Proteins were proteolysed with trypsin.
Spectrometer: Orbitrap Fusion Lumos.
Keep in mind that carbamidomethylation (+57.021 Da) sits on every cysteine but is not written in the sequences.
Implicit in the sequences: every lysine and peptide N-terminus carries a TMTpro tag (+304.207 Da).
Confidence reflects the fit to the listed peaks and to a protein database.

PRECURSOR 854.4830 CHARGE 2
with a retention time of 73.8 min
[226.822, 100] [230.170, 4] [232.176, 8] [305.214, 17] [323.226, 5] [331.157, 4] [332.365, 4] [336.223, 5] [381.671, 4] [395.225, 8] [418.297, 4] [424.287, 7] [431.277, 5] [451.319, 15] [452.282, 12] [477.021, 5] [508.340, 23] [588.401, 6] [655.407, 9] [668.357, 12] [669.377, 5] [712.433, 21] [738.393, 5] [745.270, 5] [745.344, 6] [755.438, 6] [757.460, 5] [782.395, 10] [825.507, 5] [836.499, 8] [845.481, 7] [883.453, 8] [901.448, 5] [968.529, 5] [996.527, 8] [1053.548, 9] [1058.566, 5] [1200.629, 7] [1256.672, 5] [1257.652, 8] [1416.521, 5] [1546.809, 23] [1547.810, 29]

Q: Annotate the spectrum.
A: y1 +K (451.319), y2 +G (508.340), y3 +F (655.407), y4 +G (712.433), y5 +L (825.507), y9 (1256.672), b1 +F (452.282), b3 +TD (668.357), b4 +N (782.395), b5 +T (883.453), b6 +L (996.527), b7 +G (1053.548), b8 +F (1200.629), b9 +G (1257.652), a1 (424.287), a6 (968.529), prec-H2O 2+ (845.481), intact tag (305.214)

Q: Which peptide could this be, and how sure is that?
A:
#1 FTDNTLGFGK, probability 99%